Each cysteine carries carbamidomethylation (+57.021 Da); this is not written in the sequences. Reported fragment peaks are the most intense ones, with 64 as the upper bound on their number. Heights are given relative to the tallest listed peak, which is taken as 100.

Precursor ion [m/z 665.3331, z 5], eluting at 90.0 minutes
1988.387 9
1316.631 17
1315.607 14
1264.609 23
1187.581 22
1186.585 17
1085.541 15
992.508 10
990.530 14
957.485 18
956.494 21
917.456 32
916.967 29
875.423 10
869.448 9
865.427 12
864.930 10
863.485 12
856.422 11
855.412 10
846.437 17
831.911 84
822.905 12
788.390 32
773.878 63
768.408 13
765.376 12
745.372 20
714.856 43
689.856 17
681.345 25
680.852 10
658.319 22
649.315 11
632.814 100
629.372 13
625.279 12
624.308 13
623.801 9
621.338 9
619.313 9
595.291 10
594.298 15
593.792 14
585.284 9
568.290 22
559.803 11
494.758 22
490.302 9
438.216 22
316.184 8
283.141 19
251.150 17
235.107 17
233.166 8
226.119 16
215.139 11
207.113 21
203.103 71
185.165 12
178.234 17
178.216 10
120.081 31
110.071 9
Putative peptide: HLQMDIHIFEPQGISFLETESTFM(+15.99)TNKL (0.90)
Mods: oxidation on M24
Precursor error: +7.3 ppm
Intensity explained: 50%
Cleavages seen: 12 of 27
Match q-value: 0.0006
Species: Bos taurus
Measured neutral mass: 3321.629 Da
Cleavage: one end was not made by the enzyme
Residues the ladder does not order: H1-L2, Q3-D5, I6-H7, I14-L17, T19-E20, S21-L28
Fragment ions:
  632.81 b10 2+
  773.88 b13 2+
  917.46 y16 2+
  120.08 immonium F
  681.35 b11 2+
  1264.61 b10
  568.29 b9 2+
  1187.58 y10
  438.22 b7 2+
  494.76 b8 2+
  207.11 internal-SF-CO
  745.37 b12 2+
  283.14 internal-PQG
  957.49 y8
  251.15 b2
  235.11 internal-SF
  1316.63 y11
  226.12 internal-PQ
  594.30 y10 2+
  1085.54 y19-H2O 2+
  624.31 b10-NH3 2+
  865.43 b15-NH3 2+
  625.28 b5
  765.38 b13-NH3 2+
  864.93 b15-H2O 2+
  875.42 b7
  585.28 y10-H2O 2+
  623.80 b10-H2O 2+
  110.07 immonium H

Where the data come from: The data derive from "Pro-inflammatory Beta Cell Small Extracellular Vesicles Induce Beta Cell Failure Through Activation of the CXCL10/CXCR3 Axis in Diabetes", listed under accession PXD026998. The sample analysed here came from Mus musculus. Recorded for this sample: strain: MIN6; material: small extracellular vesicles from beta cells; treatment: pro-inflammatory cytokines. The peptides result from digestion with trypsin. Acquisition details: instrument Orbitrap Fusion Lumos, fragmentation HCD.